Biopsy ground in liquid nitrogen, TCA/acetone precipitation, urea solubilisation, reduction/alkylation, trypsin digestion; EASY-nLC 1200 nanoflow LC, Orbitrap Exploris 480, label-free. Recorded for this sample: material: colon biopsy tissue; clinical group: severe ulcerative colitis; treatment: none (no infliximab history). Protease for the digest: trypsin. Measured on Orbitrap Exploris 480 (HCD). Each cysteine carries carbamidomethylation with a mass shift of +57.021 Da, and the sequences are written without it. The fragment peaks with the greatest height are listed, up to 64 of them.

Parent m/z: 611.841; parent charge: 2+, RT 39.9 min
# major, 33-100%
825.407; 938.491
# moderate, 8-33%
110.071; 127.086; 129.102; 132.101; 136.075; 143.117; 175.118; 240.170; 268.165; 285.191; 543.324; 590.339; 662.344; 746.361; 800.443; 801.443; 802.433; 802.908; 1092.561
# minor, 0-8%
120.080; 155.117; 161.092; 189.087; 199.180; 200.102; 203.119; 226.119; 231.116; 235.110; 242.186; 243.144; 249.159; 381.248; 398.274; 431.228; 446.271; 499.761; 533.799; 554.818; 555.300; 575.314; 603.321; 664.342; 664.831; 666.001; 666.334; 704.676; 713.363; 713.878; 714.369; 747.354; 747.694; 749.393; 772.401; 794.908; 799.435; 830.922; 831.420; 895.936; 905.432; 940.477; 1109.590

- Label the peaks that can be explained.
  136.075 → immonium Y
175.118 → y1
268.165 → b2-NH3
285.191 → b2
381.248 → b3-NH3
398.274 → b3
446.271 → y4
543.324 → b4-H2O
555.300 → y9++
575.314 → y5
662.344 → y6
825.407 → y7
938.491 → y8
1092.561 → y9-NH3
1109.590 → y9

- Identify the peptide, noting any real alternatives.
  #1 IK[+43.0058]LYSESLAR	90%

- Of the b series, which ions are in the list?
  b2 and b3.